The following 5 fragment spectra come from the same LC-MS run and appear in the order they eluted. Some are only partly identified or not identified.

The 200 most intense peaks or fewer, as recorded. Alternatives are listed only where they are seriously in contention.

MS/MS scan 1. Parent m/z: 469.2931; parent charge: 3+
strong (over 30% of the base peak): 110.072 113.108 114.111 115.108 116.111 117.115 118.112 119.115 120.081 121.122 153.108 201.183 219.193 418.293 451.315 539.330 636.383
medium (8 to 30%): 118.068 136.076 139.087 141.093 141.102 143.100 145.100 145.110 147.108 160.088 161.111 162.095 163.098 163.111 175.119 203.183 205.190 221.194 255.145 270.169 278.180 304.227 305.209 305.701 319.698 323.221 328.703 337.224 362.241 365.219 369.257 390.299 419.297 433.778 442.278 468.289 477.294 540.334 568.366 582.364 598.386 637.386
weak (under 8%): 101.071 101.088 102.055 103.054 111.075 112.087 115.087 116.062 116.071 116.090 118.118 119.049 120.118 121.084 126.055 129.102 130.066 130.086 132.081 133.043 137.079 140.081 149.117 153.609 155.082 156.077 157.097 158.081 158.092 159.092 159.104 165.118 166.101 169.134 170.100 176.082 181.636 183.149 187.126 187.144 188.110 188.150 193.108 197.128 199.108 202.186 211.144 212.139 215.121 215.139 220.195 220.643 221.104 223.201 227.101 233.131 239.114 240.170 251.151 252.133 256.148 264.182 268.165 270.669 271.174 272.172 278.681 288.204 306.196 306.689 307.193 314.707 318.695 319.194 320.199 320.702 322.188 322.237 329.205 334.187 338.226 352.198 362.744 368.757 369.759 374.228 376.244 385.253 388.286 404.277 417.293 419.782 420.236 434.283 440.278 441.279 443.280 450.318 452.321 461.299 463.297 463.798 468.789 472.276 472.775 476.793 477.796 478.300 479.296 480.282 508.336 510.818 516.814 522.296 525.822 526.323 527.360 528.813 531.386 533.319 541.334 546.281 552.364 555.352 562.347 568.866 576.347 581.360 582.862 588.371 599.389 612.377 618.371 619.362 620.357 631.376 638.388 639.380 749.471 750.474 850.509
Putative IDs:
#1 [iTRAQ8plex]-LHTLPPGLPR selected as M+1	high
Modifications: an iTRAQ 8-plex tag on the N-terminus | Explained intensity: 49% | From protein: Podocan (PODN, Q7Z5L7) | Taxon: Homo sapiens | Precursor neutral mass: 1404.857 Da (M+1 peak)
Ions assigned: 175.12 y1, 272.17 y2, 385.25 y3, 442.28 y4, 539.33 y5, 270.17 y5 2+, 636.38 y6, 318.70 y6 2+, 749.47 y7, 850.51 y8, 418.29 b1, 555.35 b2, 278.18 b2 2+, 328.70 b3 2+, 433.78 b5 2+, 158.09 y1-NH3, 255.15 y2-NH3, 619.36 y6-NH3, 319.70 b3-H2O 2+, 376.24 b4-H2O 2+, 390.30 a1, 527.36 a2, 252.13 internal-PPG, 268.17 internal-PGL, 334.19 internal-HTL-H2O, 352.20 internal-HTL, 365.22 internal-LPPG, 110.07 imm. H, 112.09 imm. R-NH3, 113.11 reporter, 114.11 reporter, 115.11 reporter, 116.11 reporter, 117.12 reporter, 118.11 reporter, 118.12 reporter, 119.12 reporter, 120.12 reporter, 121.12 reporter, 111.08 imm. H iso1, 256.15 y2-NH3 iso1, 270.67 y5 2+ iso1, 271.17 y5 2+ iso2, 278.68 b2 2+ iso1, 319.19 y6 2+ iso1, 320.20 b3-H2O 2+ iso1, 320.70 b3-H2O 2+ iso2, 329.21 b3 2+ iso1, 419.30 b1 iso1, 434.28 b5 2+ iso1, 443.28 y4 iso1, 540.33 y5 iso1, 541.33 y5 iso2, 637.39 y6 iso1, 638.39 y6 iso2, 750.47 y7 iso1

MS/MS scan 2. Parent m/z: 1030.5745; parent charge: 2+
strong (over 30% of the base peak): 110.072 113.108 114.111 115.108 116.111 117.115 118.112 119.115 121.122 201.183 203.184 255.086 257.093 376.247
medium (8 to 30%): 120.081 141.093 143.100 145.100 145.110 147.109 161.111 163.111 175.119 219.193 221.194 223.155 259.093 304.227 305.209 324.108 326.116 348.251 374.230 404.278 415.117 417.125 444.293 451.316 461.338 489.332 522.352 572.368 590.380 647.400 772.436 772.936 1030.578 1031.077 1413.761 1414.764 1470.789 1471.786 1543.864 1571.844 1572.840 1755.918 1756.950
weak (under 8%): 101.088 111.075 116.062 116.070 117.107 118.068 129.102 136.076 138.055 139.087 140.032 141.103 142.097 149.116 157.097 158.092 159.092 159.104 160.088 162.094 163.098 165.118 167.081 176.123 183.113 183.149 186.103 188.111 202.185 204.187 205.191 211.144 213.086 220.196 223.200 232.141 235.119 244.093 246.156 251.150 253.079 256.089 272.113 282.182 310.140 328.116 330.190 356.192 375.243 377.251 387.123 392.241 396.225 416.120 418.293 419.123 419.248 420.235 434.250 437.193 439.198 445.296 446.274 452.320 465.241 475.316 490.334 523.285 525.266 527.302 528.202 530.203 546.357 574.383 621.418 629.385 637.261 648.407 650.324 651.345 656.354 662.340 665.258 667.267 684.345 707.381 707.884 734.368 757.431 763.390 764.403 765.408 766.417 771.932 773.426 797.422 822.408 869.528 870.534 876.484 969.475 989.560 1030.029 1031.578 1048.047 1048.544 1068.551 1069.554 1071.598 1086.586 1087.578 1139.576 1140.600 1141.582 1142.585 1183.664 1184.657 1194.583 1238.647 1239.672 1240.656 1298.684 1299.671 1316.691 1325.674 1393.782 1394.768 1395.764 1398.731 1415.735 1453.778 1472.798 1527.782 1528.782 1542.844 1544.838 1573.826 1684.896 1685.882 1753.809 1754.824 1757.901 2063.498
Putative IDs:
#1 [iTRAQ8plex]-AITGPPTELITSEVTAR	high
Modifications: an iTRAQ 8-plex tag on the N-terminus | Explained intensity: 47% | From protein: Collagen alpha-1(XIV) chain (COL14A1, Q05707) | Taxon: Homo sapiens | Precursor neutral mass: 2059.134 Da
Ions assigned: 175.12 y1, 246.16 y2, 446.27 y4, 662.34 y6, 763.39 y7, 876.48 y8, 989.56 y9, 1316.69 y12, 1413.76 y13, 707.38 y13 2+, 1470.79 y14, 1571.84 y15, 1684.90 y16, 376.25 b1, 489.33 b2, 590.38 b3, 647.40 b4, 1071.60 b8, 1184.66 b9, 158.09 y1-NH3, 1298.68 y12-H2O, 1299.67 y12-NH3, 1395.76 y13-H2O, 1453.78 y14-NH3, 572.37 b3-H2O, 629.39 b4-H2O, 348.25 a1, 461.34 a2, 1030.58 parent 2+, 113.11 reporter, 114.11 reporter, 115.11 reporter, 116.11 reporter, 117.11 reporter, 117.12 reporter, 118.11 reporter, 119.12 reporter, 121.12 reporter, 176.12 y1 iso1, 377.25 b1 iso1, 490.33 b2 iso1, 648.41 b4 iso1, 707.88 y13 2+ iso1, 1031.08 parent 2+ iso1, 1031.58 parent 2+ iso2, 1414.76 y13 iso1, 1471.79 y14 iso1, 1472.80 y14 iso2, 1572.84 y15 iso1

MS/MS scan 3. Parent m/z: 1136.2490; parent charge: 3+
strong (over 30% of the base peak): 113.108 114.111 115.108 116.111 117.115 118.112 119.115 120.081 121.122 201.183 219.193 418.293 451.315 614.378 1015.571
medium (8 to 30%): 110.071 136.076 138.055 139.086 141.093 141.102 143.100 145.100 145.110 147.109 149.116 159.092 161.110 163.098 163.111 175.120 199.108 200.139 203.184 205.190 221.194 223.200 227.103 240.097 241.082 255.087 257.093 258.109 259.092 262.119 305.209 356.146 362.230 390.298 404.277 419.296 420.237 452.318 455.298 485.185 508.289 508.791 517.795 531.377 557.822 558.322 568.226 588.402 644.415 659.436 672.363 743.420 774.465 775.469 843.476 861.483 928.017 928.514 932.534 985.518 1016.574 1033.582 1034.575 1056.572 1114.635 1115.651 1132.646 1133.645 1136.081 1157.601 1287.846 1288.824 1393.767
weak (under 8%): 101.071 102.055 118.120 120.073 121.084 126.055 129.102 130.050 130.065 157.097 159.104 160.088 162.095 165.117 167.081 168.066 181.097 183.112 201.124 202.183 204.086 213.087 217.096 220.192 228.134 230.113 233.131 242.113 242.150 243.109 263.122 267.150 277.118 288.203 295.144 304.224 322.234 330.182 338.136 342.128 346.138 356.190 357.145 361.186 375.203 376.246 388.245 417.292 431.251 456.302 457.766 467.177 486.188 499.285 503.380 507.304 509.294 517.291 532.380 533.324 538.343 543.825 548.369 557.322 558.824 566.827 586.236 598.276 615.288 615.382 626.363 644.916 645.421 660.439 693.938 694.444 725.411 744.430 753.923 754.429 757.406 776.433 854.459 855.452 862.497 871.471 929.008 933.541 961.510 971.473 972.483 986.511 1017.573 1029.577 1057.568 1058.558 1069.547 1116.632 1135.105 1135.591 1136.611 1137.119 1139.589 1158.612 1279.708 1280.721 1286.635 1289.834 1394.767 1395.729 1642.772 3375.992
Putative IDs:
#1 [iTRAQ8plex]-LLGADSATVFNIQEPEEETANQEYK[iTRAQ8plex] selected as M+2	high
Modifications: an iTRAQ 8-plex tag on the N-terminus and an iTRAQ 8-plex tag on K25 | Explained intensity: 51% | From protein: Palladin (PALLD, Q8WX93) | Taxon: Homo sapiens | Precursor neutral mass: 3405.725 Da (M+2 peak)
Ions assigned: 451.32 y1, 614.38 y2, 743.42 y3, 871.47 y4, 985.52 y5, 1056.57 y6, 1157.60 y7, 1286.64 y8, 418.29 b1, 531.38 b2, 588.40 b3, 659.44 b4, 774.47 b5, 861.48 b6, 932.53 b7, 1033.58 b8, 1132.65 b9, 1279.71 b10, 1393.77 b11, 725.41 y3-H2O, 854.46 y4-NH3, 1139.59 y7-H2O, 843.48 b6-H2O, 1015.57 b8-H2O, 1114.64 b9-H2O, 390.30 a1, 503.38 a2, 242.15 internal-LGA, 338.14 internal-EPE-H2O, 356.15 internal-EPE, 356.19 internal-NIQ, 361.19 internal-VFN, 375.20 internal-FNI, 485.19 internal-EPEE, 586.24 internal-PEEET, 101.07 imm. Q, 102.06 imm. E, 136.08 imm. Y, 305.21 cleaved tag, 113.11 reporter, 114.11 reporter, 115.11 reporter, 116.11 reporter, 117.12 reporter, 118.11 reporter, 118.12 reporter, 119.12 reporter, 121.12 reporter, 419.30 b1 iso1, 452.32 y1 iso1, 486.19 internal-EPEE iso1, 532.38 b2 iso1, 615.38 y2 iso1, 660.44 b4 iso1, 744.43 y3 iso1, 775.47 b5 iso1, 933.54 b7 iso1, 1016.57 b8-H2O iso1, 1017.57 b8-H2O iso2, 1057.57 y6 iso1, 1133.65 b9 iso1, 1158.61 y7 iso1, 1280.72 b10 iso1, 1394.77 b11 iso1

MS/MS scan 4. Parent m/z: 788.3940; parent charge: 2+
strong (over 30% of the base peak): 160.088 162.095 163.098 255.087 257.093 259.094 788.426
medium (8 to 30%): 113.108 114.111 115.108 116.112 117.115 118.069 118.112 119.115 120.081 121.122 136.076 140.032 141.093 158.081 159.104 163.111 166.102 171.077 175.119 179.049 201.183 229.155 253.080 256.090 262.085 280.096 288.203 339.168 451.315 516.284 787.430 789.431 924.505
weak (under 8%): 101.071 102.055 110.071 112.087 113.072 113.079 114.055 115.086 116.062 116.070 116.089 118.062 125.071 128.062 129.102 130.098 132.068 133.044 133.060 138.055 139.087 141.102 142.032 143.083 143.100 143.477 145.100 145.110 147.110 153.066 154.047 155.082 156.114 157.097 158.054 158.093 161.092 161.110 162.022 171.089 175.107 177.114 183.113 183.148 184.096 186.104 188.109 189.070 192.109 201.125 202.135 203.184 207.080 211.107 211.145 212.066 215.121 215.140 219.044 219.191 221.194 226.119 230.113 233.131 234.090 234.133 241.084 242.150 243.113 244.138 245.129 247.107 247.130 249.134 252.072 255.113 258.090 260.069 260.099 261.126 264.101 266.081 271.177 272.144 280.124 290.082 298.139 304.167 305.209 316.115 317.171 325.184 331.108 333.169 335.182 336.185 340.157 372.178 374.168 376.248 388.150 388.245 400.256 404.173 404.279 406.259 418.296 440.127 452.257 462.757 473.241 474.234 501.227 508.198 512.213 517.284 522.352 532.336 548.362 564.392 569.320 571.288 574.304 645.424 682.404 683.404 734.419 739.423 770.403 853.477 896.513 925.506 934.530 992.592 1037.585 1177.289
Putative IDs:
#1 [iTRAQ8plex]-TYLGNALVC[Carbamidomethyl]TC[Carbamidomethyl]	fairly high
Modifications: an iTRAQ 8-plex tag on the N-terminus, carbamidomethylation on C9 and carbamidomethylation on C11 | Explained intensity: 17% | From protein: Fibronectin (FN1, P02751) | Taxon: Homo sapiens | Precursor neutral mass: 1574.773 Da
Ions assigned: 179.05 y1, 280.10 y2, 440.13 y3, 406.26 b1, 569.32 b2, 682.40 b3, 739.42 b4, 853.48 b5, 924.51 b6, 1037.59 b7, 262.09 y2-H2O, 896.51 a6, 133.04 imm. C(cam), 136.08 imm. Y, 305.21 cleaved tag, 113.11 reporter, 114.11 reporter, 115.11 reporter, 116.11 reporter, 117.12 reporter, 118.11 reporter, 119.12 reporter, 121.12 reporter, 683.40 b3 iso1, 925.51 b6 iso1

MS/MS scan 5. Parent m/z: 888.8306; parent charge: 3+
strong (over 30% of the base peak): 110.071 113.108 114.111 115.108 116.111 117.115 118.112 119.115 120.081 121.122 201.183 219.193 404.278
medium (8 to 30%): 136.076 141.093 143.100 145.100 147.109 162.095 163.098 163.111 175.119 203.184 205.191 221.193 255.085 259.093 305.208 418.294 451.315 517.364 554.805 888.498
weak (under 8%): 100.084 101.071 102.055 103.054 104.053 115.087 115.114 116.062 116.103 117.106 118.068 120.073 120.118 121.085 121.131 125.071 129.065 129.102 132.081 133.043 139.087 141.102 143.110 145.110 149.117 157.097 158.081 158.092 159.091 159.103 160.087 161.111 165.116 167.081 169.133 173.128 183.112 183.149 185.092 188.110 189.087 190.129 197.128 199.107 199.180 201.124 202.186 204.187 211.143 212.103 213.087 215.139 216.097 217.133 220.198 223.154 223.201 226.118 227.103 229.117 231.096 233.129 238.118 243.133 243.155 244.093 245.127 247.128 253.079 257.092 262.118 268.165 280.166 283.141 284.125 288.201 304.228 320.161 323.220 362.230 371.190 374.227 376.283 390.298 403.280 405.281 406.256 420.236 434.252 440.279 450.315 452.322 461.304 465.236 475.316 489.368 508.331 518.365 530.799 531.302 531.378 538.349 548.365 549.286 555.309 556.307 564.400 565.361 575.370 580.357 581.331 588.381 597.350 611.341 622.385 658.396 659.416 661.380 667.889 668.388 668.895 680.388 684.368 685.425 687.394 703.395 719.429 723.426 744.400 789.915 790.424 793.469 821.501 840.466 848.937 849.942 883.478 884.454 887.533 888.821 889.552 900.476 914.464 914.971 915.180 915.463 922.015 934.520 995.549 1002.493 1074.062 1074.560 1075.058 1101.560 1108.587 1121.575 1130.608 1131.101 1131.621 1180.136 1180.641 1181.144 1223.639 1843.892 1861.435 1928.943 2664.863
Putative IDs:
#1 [iTRAQ8plex]-VLPFFERPDFQLFTGNK[iTRAQ8plex] selected as M+1	low
Precursor neutral mass: 2663.470 Da (M+1 peak)
Ions assigned: 451.32 y1, 565.36 y2, 622.39 y3, 723.43 y4, 1074.06 y15 2+, 1130.61 y16 2+, 404.28 b1, 517.36 b2, 597.35 b7 2+, 703.40 b9 2+, 376.28 a1, 489.37 a2, 888.50 parent 3+, 101.07 imm. Q, 102.06 imm. E, 113.11 reporter, 114.11 reporter, 115.11 reporter, 115.11 reporter, 116.10 reporter, 116.11 reporter, 117.11 reporter, 117.12 reporter, 118.11 reporter, 119.12 reporter, 120.12 reporter, 121.12 reporter, 405.28 b1 iso1, 452.32 y1 iso1, 518.37 b2 iso1, 1074.56 y15 2+ iso1, 1075.06 y15 2+ iso2, 1131.10 y16 2+ iso1

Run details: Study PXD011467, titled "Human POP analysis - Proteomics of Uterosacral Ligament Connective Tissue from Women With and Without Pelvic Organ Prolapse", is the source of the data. The sample was sourced from Homo sapiens. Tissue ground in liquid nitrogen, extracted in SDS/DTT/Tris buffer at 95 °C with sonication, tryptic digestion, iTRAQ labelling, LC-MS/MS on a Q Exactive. Experimental condition: material: uterosacral ligament connective tissue. Protease used: trypsin. Instrument used: Q Exactive.